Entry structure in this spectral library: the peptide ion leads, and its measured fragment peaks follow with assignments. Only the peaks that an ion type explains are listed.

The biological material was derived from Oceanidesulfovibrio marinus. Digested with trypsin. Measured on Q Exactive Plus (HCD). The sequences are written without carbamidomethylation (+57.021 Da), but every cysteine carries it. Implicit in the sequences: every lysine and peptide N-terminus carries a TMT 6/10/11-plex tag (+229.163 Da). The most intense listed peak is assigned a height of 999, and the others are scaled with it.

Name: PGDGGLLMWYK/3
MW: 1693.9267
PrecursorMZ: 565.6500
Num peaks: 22
104.053 327 imm(M)
136.076 136 imm(Y)
159.092 947 imm(W)
230.170 207 intact tag
270.173 20 y2++
290.132 100 internal MW-CO
318.127 58 internal MW
354.699 126 y3-NH3++
376.275 878 y1
499.272 156 b3
539.339 999 y2
556.293 22 b4
570.325 58 y7++
613.314 289 b5
698.403 160 a6
725.419 492 y3
726.399 712 b6
811.485 73 a7
839.482 527 b7
856.458 133 y4
942.525 30 a8
970.525 255 b8
Confidence: confident

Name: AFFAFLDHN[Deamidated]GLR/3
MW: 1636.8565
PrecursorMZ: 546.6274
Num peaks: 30
110.071 230 imm(H)
120.081 999 imm(F)
158.092 24 y1-NH3
175.119 144 y1
230.170 182 intact tag
253.093 70 internal DH
273.212 30 a1
299.158 248 y5++
301.207 114 b1
345.224 350 y3
347.666 38 y6-H2O++
356.671 119 y6++
368.119 26 internal DHN[Deamidated]
413.213 53 y7++
448.275 198 b2
460.251 161 y4
486.748 31 y8++
540.621 41 precursor-H2O+++
567.347 29 a3
595.343 286 b3
597.309 243 y5
638.385 40 a4
666.381 533 b4
712.336 267 y6
785.456 50 a5
813.449 237 b5
825.421 104 y7
972.490 32 y8
1041.558 55 b7
1043.533 29 y9
Confidence: confident